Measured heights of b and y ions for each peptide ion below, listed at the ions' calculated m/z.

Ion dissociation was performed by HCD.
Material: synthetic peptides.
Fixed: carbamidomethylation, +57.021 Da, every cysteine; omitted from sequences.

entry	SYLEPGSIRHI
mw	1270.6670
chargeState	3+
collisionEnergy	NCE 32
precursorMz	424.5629
    132.102=6 y1
    251.103=21 b2
    269.161=8 y2
    313.193=3 y5^2+
    341.703=6 y6^2+
    364.187=3 b3
    390.230=100 y7^2+
    425.262=20 y3
    454.751=1 y8^2+
    511.293=12 y9^2+
    538.346=11 y4
    625.378=20 y5
    682.399=66 y6
    779.452=93 y7
    908.495=4 y8

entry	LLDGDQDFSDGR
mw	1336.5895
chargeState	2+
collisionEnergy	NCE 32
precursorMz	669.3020
    175.119=3 y1
    227.175=27 b2
    232.140=46 y2
    342.202=9 b3
    347.167=7 y3
    434.199=19 y4
    514.251=3 b5
    581.268=39 y5
    612.760=3 y11^2+
    696.295=28 y6
    824.353=29 y7
    939.380=11 y8
    996.402=44 y9
    1111.429=100 y10
    1224.513=9 y11

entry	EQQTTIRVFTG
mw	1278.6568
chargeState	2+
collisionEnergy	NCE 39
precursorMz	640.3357
    177.087=58 y2
    258.108=98 b2
    324.155=5 y3
    386.167=7 b3
    579.325=58 y5
    692.409=52 y6
    793.457=82 y7
    857.448=10 b7
    894.504=100 y8
    956.516=2 b8
    1022.563=82 y9

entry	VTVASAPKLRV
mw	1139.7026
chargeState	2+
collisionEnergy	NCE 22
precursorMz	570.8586
    201.123=21 b2
    274.187=5 y2
    300.192=9 b3
    371.229=19 b4
    385.748=10 y7^2+
    387.271=3 y3
    421.266=37 y8^2+
    458.261=5 b5
    470.801=96 y9^2+
    512.319=18 b10^2+
    515.366=2 y4
    521.324=100 y10^2+
    529.298=10 b6
    612.419=68 y5
    683.456=23 y6
    754.446=1 b8
    770.488=45 y7
    841.525=36 y8
    867.530=2 b9
    940.594=20 y9
    1041.641=1 y10

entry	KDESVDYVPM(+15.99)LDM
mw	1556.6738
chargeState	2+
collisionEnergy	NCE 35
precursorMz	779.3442
    150.058=25 y1
    244.129=34 b2
    265.085=29 y2
    373.172=14 b3
    378.169=18 y3
    460.204=6 b4
    525.205=8 y4
    559.272=40 b5
    622.258=100 y5
    674.299=37 b6
    837.362=37 b7
    936.431=82 b8
    1180.519=5 b10

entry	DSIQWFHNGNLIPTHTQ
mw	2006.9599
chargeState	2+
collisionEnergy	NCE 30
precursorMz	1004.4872
    248.124=9 y2
    316.150=8 b3
    385.183=21 y3
    444.209=14 b4
    486.231=4 y4
    583.283=100 y5
    630.288=11 b5
    696.367=5 y6
    914.416=10 b7
    980.516=7 y9
    1028.458=8 b8
    1094.559=6 y10
    1199.523=10 b10
    1231.618=10 y11
    1312.607=14 b11
    1378.686=7 y12
    1425.691=28 b12

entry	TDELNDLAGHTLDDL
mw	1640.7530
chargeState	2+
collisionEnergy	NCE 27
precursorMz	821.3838
    132.102=10 y1
    217.082=65 b2
    247.129=20 y2
    346.124=100 b3
    362.156=10 y3
    459.209=24 b4
    475.240=2 y4
    573.251=7 b5
    576.288=6 y5
    584.267=3 b11^2+
    648.825=1 y12^2+
    688.278=13 b6
    698.323=6 b13^2+
    713.346=12 y6
    755.836=13 b14^2+
    770.368=40 y7
    801.362=6 b7
    841.405=42 y8
    872.400=3 b8
    954.489=18 y9
    1066.480=5 b10
    1069.516=20 y10
    1167.528=5 b11
    1183.559=39 y11
    1280.612=7 b12
    1296.643=16 y12
    1395.639=6 b13
    1425.686=6 y13
    1510.666=3 b14

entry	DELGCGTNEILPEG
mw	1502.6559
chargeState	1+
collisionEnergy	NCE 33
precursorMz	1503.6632
    245.077=16 b2
    302.135=42 y3
    358.161=16 b3
    415.182=4 b4
    415.219=10 y4
    575.213=22 b5
    632.234=8 b6
    733.282=24 b7
    847.325=20 b8
    976.368=100 b9
    1089.452=28 b10
    1202.536=8 b11